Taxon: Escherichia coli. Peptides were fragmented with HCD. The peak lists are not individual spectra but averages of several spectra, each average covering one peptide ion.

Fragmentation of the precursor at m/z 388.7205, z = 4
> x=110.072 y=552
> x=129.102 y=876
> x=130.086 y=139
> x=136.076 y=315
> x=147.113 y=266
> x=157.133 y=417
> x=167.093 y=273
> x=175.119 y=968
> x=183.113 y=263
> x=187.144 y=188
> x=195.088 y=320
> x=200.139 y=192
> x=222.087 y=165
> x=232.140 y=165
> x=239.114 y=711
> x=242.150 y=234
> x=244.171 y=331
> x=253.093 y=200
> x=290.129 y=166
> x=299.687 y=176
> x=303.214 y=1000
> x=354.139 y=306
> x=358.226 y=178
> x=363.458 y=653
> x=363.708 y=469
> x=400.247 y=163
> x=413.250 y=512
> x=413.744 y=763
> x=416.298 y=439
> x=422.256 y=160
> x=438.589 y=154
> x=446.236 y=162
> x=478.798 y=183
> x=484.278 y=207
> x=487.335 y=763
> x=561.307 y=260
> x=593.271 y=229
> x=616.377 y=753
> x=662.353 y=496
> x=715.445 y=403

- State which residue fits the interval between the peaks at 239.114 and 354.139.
  A gap of 115.025 fits aspartate (D), residue mass 115.027.

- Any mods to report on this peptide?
  No, none.

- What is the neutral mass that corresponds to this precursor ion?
  Evaluating 4 × (m/z − 1.00728) gives 1550.853 Da.

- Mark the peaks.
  [(110.072, "immonium H"), (175.119, "y1+"), (200.139, "y3-NH3++"), (239.114, "b2+"), (242.150, "internal-LQ"), (244.171, "y4++"), (253.093, "internal-HD"), (290.129, "b5-NH3++"), (299.687, "y5-H2O++"), (303.214, "y2+"), (354.139, "b3+"), (358.226, "y6++"), (363.458, "y12++++"), (363.708, "y12++++ isotope"), (400.247, "y10+++"), (413.250, "y7-H2O++"), (413.744, "y7-NH3++"), (416.298, "y3+"), (422.256, "y7++"), (438.589, "y11+++"), (478.798, "y8++"), (484.278, "y12+++"), (487.335, "y4+"), (616.377, "y5+"), (715.445, "y6+")]

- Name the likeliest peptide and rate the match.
  1. THDNKLQVEAIKR [0.99]